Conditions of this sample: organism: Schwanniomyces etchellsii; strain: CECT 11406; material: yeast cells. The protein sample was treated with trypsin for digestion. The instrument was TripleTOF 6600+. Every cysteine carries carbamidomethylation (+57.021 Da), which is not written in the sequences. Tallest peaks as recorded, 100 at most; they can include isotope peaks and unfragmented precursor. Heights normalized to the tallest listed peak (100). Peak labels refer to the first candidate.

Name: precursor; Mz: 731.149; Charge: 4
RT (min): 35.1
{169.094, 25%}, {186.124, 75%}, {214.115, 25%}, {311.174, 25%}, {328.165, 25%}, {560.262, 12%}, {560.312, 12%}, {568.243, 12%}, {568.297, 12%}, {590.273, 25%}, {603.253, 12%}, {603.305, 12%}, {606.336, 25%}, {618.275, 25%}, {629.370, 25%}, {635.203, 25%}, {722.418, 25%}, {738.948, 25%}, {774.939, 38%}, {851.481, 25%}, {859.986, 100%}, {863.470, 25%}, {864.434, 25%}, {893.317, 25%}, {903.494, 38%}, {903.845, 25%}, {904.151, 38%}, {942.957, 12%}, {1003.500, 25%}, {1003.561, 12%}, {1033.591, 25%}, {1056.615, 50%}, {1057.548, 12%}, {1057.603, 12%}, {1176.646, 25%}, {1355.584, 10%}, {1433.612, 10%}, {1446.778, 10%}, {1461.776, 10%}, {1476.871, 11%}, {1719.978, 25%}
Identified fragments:
186.12	a2
214.12	b2
328.17	b3
629.37	y5
738.95	y13++
851.48	y16-NH3++
859.99	y16++
903.49	y24+++
1003.50	b8
1033.59	y19++
1056.62	y9
1176.65	y10-NH3
1476.87	y13
Best hit: NVNVWKDFTVGNALGLHSLQVNILNR 90%
Mods: none
Calculated monoisotopic mass: 2920.5672 Da
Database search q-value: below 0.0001
Observed mass: 2920.567 Da